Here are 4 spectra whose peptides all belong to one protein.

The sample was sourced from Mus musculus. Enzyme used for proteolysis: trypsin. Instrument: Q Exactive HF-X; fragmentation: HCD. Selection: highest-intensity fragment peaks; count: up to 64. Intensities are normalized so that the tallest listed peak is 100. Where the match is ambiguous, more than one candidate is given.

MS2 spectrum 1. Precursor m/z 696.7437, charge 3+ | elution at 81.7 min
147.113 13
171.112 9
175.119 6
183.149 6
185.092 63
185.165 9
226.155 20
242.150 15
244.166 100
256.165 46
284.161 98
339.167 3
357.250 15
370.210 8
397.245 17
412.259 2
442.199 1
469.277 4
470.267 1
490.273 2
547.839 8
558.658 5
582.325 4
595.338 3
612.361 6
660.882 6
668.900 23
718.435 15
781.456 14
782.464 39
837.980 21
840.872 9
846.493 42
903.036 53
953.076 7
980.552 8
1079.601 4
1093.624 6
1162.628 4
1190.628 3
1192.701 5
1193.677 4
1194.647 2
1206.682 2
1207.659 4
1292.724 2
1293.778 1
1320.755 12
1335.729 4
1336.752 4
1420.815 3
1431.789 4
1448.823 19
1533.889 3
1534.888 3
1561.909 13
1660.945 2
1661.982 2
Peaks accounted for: 147.113 (y1 +K), 244.166 (y2 +P), 357.250 (y3 +L), 547.839 (y9^2), 612.361 (y10^2 +E), 668.900 (y11^2 +L), 718.435 (y12^2 +V), 782.464 (y13^2 +Q), 846.493 (y14^2 +Q), 903.036 (y15^2 +L), 185.092 (b2 +(ac)-AA), 284.161 (b3 +V), 397.245 (b4 +L), 226.155 (y2-18), 412.259 (y7-18^2), 1206.682 (y10-17), 837.980 (y14-17^2), 256.165 (a3), 171.112 (internal AV), 242.150 (internal LQ), 370.210 (internal LQQ), 469.277 (internal VLQQ), 582.325 (internal PELNK)
Match: (ac)-AAVLQQVLERPELNKLPK [0.99]

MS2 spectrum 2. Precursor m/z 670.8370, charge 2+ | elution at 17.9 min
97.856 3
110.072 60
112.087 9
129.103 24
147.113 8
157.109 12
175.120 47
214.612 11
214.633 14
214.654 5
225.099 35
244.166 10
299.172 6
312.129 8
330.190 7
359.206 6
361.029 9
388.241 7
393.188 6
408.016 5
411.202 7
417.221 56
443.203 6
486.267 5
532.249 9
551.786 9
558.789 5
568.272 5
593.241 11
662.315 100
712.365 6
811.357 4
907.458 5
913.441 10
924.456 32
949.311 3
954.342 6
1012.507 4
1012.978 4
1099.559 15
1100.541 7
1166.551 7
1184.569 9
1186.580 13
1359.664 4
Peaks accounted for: 175.120 (y1 +R), 417.221 (y3 +NQ), 532.249 (y4 +D), 558.789 (y9^2), 225.099 (b2 +HS), 312.129 (b3 +S), 411.202 (b4 +V), 924.456 (b8), 1166.551 (b10 +NQ), 157.109 (y1-18), 913.441 (y7-17), 1099.559 (y9-17), 1186.580 (y10-17), 393.188 (b4-18), 110.072 (Imm-H), 112.087 (Imm-R-17)
Match: HSSVLERDNQR [0.99]

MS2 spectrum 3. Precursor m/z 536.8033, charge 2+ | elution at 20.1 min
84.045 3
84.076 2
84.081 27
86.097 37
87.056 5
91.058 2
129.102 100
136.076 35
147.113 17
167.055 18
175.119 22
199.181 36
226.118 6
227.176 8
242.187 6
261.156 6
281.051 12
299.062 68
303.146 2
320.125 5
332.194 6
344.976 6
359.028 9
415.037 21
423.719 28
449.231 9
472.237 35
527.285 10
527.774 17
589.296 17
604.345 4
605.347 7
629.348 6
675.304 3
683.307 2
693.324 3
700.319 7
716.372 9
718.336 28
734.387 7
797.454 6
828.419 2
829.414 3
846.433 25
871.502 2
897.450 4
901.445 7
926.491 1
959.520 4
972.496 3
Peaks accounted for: 147.113 (y1 +K), 261.156 (y2 +N), 332.194 (y3 +A), 589.296 (y6 +AGE), 718.336 (y7 +E), 846.433 (y8 +K), 423.719 (y8^2), 959.520 (y9 +L), 227.176 (b2 +LL), 926.491 (b9), 129.102 (y1-18), 700.319 (y7-18), 828.419 (y8-18), 829.414 (y8-17), 199.181 (a2), 84.045 (Imm-E-18), 84.081 (Imm-K-17), 86.097 (Imm-L/I), 87.056 (Imm-N)
Match: LLKEAGEANK [0.99]

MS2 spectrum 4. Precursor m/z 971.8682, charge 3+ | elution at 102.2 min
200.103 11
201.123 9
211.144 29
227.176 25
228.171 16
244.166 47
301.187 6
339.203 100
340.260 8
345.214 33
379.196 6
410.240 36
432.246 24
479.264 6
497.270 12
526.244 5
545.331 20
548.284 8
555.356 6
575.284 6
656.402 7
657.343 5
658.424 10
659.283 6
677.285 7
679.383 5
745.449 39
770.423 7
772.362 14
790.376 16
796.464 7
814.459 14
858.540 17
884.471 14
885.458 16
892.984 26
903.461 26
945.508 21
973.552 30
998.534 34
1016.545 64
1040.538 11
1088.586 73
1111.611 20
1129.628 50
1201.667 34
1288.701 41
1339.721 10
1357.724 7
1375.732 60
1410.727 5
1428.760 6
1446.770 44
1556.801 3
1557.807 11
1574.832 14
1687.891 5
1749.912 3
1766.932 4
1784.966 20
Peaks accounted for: 244.166 (y2 +PK), 345.214 (y3 +T), 432.246 (y4 +S), 545.331 (y5 +L), 745.449 (y7 +SL), 973.552 (y9 +DI), 1088.586 (y10 +D), 1201.667 (y11 +L), 1288.701 (y12 +S), 1375.732 (y13 +S), 1446.770 (y14 +A), 1574.832 (y15 +Q), 1784.966 (y17 +PL), 892.984 (y17^2), 227.176 (b2 +IL), 340.260 (b3 +L), 555.356 (b5 +SQ), 656.402 (b6 +T), 945.508 (b9 +TGM), 1016.545 (b10 +A), 1129.628 (b11 +I), 1357.724 (y13-18), 1428.760 (y14-18), 1557.807 (y15-17), 884.471 (y17-17^2), 796.464 (b8-18), 998.534 (b10-18), 1111.611 (b11-18), 200.103 (internal QA), 201.123 (internal LS), 211.144 (internal IP), 339.203 (internal PLQ), 410.240 (internal PLQA), 497.270 (internal PLQAS)
Match: ILLSQTTGMAIPLQASSLDDISLLSTPK [0.99]

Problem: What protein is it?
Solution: Nucleoprotein TPR (Tpr, F6ZDS4).